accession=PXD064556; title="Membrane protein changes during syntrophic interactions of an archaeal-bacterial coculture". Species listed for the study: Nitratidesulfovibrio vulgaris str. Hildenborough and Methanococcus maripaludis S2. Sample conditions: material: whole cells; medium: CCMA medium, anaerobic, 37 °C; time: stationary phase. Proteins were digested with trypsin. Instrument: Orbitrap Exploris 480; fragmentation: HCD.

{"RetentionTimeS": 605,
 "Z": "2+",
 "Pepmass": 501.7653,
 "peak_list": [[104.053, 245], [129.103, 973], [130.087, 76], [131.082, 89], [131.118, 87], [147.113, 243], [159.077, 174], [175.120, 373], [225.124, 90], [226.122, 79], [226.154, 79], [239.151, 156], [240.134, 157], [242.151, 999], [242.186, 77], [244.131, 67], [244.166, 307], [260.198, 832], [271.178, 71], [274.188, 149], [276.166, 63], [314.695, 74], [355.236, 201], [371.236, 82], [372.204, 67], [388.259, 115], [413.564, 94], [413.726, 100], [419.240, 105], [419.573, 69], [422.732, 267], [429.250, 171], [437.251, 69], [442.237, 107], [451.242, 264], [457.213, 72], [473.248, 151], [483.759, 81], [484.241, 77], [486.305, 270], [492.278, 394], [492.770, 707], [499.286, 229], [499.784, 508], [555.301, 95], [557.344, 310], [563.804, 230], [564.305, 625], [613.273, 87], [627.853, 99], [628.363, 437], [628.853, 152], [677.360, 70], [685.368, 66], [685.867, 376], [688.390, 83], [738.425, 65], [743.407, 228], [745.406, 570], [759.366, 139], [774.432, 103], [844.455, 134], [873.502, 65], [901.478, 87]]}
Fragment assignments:
mz,ion
129.103,y1-H2O
557.344,y5
244.166,y2
422.732,y8 2+
451.242,y9 2+
147.113,y1
743.407,y7
159.077,b2
429.250,y4
759.366,b8
844.455,y8
442.237,y9-H2O 2+
413.726,y8-H2O 2+
131.082,a2
901.478,y9
226.154,y2-H2O
130.087,y1-NH3
314.695,y6 2+
372.204,y7 2+
Candidates, best first: {"TGTDAKGQPK": "99%"}
Modified residues: none
Elemental formula: C41H71N13O16
Monoisotopic mass: 1001.5142 Da
Mass error: +1.9 ppm
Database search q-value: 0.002
From protein: Oligopeptide/dipeptide ABC transporter, periplasmic oligopeptide/dipeptide-binding protein (DVU_0169, Q72FP4)
Residues: 166-175
Organism: Nitratidesulfovibrio vulgaris
Neutral mass: 1001.516 Da
Cleavage: one end was not made by the enzyme